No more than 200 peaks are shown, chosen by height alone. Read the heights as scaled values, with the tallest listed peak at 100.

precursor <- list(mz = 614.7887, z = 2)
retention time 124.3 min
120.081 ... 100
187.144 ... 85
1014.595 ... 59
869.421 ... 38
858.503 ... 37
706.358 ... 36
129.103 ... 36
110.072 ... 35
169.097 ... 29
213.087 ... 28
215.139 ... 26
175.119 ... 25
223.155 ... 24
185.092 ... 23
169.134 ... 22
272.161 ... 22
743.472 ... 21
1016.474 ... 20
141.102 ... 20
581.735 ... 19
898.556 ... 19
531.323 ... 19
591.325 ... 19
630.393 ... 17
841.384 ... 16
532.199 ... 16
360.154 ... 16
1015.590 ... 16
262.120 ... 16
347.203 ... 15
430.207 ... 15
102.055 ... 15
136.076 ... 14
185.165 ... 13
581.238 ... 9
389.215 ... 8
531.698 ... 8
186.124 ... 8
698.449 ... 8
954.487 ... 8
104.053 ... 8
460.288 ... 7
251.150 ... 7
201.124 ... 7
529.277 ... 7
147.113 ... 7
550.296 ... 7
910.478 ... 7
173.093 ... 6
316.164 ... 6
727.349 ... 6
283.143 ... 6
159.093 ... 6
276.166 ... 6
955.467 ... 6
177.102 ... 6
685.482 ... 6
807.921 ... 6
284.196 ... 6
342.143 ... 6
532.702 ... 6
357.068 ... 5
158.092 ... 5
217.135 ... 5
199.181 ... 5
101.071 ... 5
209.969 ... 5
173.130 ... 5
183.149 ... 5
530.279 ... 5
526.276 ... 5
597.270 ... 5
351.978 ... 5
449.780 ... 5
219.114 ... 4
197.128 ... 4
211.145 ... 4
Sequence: DPFYDMLATR
ID confidence: firm
Chemical formula: C55H81N13O17S
Monoisotopic mass: 1227.5594 Da
Precursor mass error: +2.8 ppm
Species: Homo sapiens
Order not fixed by the main ion series: D1-P2
Interpreted peaks:
y1	175.12
y2	276.17
y3	347.20
y4	460.29
y5	591.33
y6	706.36
y7	869.42
y8	1016.47
b2	213.09
b3	360.15
y1-NH3	158.09
b3-H2O	342.14
a2	185.09
imm M	104.05
imm F	120.08
imm Y	136.08

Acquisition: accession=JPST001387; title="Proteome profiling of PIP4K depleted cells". Source organism: Homo sapiens. Sample details: strain: U2OS; material: cells. Peptides were generated by digestion with trypsin. Spectra from Q Exactive.